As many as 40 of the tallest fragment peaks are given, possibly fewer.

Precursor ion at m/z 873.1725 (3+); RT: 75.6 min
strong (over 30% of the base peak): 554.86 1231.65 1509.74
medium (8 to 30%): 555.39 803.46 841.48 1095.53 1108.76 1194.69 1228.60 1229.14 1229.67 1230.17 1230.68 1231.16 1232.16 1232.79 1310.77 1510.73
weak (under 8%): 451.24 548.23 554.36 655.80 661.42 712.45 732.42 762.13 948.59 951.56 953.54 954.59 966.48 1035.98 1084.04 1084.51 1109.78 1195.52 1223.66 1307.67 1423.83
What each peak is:
451.24 → y1
1108.76 → y4
554.86 → y4(2+)
1223.66 → y5
1310.77 → y6
655.80 → y6(2+)
1423.83 → y7
712.45 → y7(2+)
762.13 → y8(2+)
1035.98 → y13(2+)
661.42 → b3
732.42 → b4
803.46 → b5
966.48 → b6
1095.53 → b7
548.23 → b7(2+)
1194.69 → b8
1307.67 → b9
1509.74 → b11
948.59 → b6-H2O
1109.78 → y4 13C
1195.52 → b8 13C
1510.73 → b11 13C
Plausible peptides: {"(tmtpro)-EINAAYEVLSDPQK(tmtpro)K(tmtpro)": "99%"}
Modified residues: a TMTpro tag on the N-terminus, a TMTpro tag on K14 and a TMTpro tag on K15; Elemental formula: C99[13C]21H196N22[15N]6O35; Monoisotopic mass: 2616.4945 Da; Intensity explained: 59%; Cleavages seen: 11 of 14; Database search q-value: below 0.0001; Protein: Chaperone protein DnaJ (dnaJ, A0ABY3WR11); Location: 47-61; Taxon: Streptomyces formicae; Neutral mass: 2616.496 Da; Order taken from the database: E1-I2, P12-K14

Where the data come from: Sample species: Streptomyces formicae. Recorded for this sample: material: whole-cell biomass; medium: SFM agar; time: 5 days growth. The enzyme used for digestion was trypsin. Instrument: Orbitrap Eclipse; fragmentation: CID. Fragments were measured at unit resolution, so match them within 0.5 m/z.